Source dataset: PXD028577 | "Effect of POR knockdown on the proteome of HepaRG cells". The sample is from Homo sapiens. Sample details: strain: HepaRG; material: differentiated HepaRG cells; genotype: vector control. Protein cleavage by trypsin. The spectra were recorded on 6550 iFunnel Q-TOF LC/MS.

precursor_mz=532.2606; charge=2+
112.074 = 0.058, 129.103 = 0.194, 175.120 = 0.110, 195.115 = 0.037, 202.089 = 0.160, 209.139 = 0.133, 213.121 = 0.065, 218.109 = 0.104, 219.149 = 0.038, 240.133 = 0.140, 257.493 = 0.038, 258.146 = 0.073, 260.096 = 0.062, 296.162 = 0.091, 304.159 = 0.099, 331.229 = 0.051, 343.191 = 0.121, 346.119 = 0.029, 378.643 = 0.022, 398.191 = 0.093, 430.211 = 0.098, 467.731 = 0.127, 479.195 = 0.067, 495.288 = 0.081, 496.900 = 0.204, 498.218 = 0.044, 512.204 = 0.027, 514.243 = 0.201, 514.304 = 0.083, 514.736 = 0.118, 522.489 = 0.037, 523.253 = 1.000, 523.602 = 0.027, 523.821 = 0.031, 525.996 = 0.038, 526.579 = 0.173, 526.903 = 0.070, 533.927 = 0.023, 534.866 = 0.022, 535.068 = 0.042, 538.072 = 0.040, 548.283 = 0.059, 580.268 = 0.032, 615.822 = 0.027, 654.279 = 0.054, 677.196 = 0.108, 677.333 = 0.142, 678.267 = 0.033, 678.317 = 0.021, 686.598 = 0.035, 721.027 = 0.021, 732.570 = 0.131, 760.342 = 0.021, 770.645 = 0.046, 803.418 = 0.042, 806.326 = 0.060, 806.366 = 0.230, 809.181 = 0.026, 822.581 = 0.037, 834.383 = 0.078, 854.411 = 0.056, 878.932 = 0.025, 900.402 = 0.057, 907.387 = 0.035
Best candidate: EKEELMER
Est. probability: 0.99
Alternative assignments: none
Mods: none
Chemical formula: C43H74N12O17S
Theoretical neutral mass: 1062.5016 Da
Precursor mass error: +4.8 ppm
Share of listed intensity explained: 36%
Ion assignments:
175.120,y1+
240.133,b2-H2O+
258.146,b2+
304.159,y2+
467.731,y7++
498.218,b4-H2O+
523.253,prec-H2O++
548.283,y4+
677.333,y5+
760.342,b6+
806.366,y6+